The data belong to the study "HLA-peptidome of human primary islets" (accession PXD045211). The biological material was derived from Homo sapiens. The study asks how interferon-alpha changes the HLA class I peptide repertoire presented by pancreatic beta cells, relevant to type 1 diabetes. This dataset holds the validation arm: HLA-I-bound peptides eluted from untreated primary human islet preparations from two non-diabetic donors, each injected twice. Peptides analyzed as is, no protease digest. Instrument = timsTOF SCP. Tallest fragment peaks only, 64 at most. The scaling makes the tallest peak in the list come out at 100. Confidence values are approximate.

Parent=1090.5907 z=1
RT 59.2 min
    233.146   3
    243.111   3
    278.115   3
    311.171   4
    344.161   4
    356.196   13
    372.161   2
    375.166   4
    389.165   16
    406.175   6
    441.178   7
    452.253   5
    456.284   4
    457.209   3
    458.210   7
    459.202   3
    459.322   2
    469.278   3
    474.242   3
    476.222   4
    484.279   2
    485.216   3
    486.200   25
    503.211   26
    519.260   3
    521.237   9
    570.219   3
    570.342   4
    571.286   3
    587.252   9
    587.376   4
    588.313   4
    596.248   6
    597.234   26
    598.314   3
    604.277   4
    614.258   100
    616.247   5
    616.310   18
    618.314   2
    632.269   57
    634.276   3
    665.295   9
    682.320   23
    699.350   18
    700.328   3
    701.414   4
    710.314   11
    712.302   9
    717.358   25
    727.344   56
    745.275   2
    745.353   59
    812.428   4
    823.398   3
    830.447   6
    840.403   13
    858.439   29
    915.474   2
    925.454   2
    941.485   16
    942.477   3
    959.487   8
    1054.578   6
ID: EPYNQILTI (secure, 99%)
Modified residues: none | Calculated mass: 1089.5706 Da | Mass error: +11.7 ppm | Bond coverage: 6 of 8 | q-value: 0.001 | From protein: Probable maltase-glucoamylase 2 (MGAM2, Q2M2H8) | Taxon: Homo sapiens | Observed mass: 1089.583 Da
Ion assignments:
233.146	y2
243.111	int(NQ)
278.115	int(YN)
356.196	int(NQI)
375.166	int(PYN)
406.175	int(YNQ)
456.284	int(QILT)
459.322	y4
469.278	int(NQIL)
486.200	b4-H2O
519.260	int(YNQI)
570.342	y5-NH3
587.376	y5
604.277	a5
614.258	b5-H2O
616.310	int(PYNQI)
632.269	b5
701.414	y6
717.358	a6
727.344	b6-H2O
745.353	b6
830.447	a7
858.439	b7
941.485	b8-H2O
942.477	b8-H2O M+1
959.487	b8